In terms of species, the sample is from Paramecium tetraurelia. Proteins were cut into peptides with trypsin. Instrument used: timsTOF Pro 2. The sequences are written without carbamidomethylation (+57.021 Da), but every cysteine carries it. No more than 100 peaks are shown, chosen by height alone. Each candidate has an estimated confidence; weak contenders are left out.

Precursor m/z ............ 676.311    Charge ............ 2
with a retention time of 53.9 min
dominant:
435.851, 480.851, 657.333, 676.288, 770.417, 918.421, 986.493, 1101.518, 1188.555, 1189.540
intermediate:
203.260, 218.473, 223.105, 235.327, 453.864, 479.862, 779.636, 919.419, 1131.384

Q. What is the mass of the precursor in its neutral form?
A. With 1.00728 as the proton mass, (m/z − 1.00728) × 2 = 1350.607 Da.

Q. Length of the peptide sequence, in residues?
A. Peptide length = 11 residues.

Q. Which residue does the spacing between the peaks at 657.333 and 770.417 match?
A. Gap: 113.084 | Match: leucine or isoleucine (L/I) | Residue mass: 113.084

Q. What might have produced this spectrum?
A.
1. YSDSEIYAFTR: 0.99

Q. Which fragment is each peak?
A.
223.105 a2+
657.333 y5+
770.417 y6+
986.493 y8+
1101.518 y9+
1188.555 y10+

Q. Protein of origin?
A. alpha-amylase (GSPATT00004073001, A0ED37), residues 407 to 417 (other genes whose proteins hold it: 1).

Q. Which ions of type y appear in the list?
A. y5, y6, y8, y9 and y10.